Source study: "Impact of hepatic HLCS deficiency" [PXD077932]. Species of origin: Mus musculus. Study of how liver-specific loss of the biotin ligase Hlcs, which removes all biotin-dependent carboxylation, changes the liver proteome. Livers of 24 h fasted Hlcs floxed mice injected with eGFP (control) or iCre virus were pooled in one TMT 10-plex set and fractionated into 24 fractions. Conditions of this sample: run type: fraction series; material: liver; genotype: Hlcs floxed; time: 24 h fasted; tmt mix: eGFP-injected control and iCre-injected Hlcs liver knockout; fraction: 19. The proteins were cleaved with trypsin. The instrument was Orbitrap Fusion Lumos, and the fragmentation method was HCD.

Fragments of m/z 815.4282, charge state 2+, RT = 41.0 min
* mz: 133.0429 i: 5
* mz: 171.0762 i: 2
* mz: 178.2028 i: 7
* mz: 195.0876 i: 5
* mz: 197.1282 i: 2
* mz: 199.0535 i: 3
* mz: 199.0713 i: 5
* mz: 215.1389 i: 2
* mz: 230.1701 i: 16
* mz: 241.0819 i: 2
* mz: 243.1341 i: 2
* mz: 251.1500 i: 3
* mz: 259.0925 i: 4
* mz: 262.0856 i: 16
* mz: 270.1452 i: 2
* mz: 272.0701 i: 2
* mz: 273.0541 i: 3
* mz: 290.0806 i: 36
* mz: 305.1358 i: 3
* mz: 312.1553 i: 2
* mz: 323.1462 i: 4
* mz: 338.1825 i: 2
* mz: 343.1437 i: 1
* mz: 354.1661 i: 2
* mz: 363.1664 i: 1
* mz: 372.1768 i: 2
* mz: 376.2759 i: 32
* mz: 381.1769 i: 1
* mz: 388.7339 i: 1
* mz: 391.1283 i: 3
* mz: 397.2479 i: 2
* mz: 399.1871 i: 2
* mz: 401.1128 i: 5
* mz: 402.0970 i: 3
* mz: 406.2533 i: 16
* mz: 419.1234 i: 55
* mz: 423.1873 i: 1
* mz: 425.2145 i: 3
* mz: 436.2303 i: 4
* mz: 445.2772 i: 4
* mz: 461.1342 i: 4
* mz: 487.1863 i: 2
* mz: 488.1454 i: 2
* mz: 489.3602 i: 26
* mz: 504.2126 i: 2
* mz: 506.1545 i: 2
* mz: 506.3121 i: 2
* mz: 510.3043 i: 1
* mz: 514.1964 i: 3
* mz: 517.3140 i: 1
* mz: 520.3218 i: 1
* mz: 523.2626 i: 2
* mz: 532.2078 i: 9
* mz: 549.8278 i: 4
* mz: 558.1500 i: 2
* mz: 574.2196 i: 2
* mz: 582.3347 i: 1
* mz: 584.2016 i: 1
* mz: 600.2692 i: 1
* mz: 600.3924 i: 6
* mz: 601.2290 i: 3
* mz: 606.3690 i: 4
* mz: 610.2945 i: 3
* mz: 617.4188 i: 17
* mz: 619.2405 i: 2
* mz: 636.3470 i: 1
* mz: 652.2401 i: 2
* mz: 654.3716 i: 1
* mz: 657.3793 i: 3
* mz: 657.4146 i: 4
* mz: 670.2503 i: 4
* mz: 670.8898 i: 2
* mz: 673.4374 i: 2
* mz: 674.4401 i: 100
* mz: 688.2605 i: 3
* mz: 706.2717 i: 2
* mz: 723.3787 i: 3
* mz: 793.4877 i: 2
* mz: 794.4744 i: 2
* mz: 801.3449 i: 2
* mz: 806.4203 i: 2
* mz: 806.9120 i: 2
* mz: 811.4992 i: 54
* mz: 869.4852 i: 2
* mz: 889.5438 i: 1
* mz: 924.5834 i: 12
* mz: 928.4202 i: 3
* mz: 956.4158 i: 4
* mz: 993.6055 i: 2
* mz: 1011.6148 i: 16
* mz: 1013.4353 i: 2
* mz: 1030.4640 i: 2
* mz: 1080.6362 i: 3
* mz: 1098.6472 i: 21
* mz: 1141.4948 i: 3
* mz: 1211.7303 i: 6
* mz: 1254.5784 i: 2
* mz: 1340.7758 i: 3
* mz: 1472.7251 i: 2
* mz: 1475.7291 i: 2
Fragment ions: y1 = 376.2759, y2 = 489.3602, y3 = 617.4188, y4 = 674.4401, y5 = 811.4992, y6 = 924.5834, y7 = 1011.6148, y7++ = 506.3121, y8 = 1098.6472, y8++ = 549.8278, y9 = 1211.7303, y9++ = 606.3690, y10 = 1340.7758, y10++ = 670.8898, b2 = 290.0806, b3 = 419.1234, b4 = 532.2078, b5 = 619.2405, b6 = 706.2717, b8 = 956.4158, b9 = 1013.4353, b10 = 1141.4948, b11 = 1254.5784, y3-NH3 = 600.3924, y4-NH3 = 657.4146, y5-NH3 = 794.4744, y7-H2O = 993.6055, y8-H2O = 1080.6362, b2-H2O = 272.0701, b3-H2O = 401.1128, b4-H2O = 514.1964, b5-H2O = 601.2290, b6-H2O = 688.2605, b7-H2O = 801.3449, a1 = 133.0429, a2 = 262.0856, a3 = 391.1283, a4 = 504.2126, a8 = 928.4202, prec-H2O++ = 806.4203, prec-NH3++ = 806.9120, internal HG = 195.0876, internal EL-CO = 215.1389, internal EE-H2O = 241.0819, internal EL = 243.1341, internal LH = 251.1500, internal EE = 259.0925, internal HGQ = 323.1462, internal SLH = 338.1825, internal EEL-H2O = 354.1661, internal EEL = 372.1768, internal SSLH = 425.2145, internal LHGQ = 436.2303, cleaved tag = 230.1701
Top hit: C[Carbamidomethyl]EELSSLHGQLK[TMT6plex] (confidence 99%)
PTMs: carbamidomethylation on C1 and a TMT 6/10/11-plex tag on K12; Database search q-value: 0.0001; Neutral mass: 1628.842 Da